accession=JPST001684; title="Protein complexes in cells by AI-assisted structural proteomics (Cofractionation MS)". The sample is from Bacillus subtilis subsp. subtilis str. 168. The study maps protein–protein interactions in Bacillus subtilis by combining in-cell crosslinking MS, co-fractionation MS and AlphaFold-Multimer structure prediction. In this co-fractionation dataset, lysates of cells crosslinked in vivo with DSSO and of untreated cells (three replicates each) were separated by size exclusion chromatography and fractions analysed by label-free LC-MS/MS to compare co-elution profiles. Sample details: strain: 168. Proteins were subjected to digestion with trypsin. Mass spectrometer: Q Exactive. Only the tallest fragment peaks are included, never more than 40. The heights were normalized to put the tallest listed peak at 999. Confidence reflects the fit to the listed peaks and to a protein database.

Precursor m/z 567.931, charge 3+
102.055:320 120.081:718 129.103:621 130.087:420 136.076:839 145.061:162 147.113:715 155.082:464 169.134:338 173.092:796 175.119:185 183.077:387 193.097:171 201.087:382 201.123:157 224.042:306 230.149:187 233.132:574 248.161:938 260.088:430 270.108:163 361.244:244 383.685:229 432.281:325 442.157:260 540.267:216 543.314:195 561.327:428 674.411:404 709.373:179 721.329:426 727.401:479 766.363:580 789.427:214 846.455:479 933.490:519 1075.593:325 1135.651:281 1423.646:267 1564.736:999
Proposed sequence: M[+15.9949]LEDRQFPEEYTK (prob. 90%)
Modified residues: oxidation on M1
Intensity explained: 43%
Source protein: Global transcriptional regulator CodY (codY, P39779)
Protein positions: 65-77
Precursor neutral mass: 1700.771 Da
Annotation:
- 102.06: immonium E
- 120.08: immonium F
- 129.10: y1-H2O
- 130.09: y1-NH3
- 136.08: immonium Y
- 147.11: y1
- 230.15: y2-H2O
- 233.13: a2
- 248.16: y2
- 383.69: y6++
- 540.27: y4
- 721.33: y11++
- 766.36: y6
- 1423.65: y11-H2O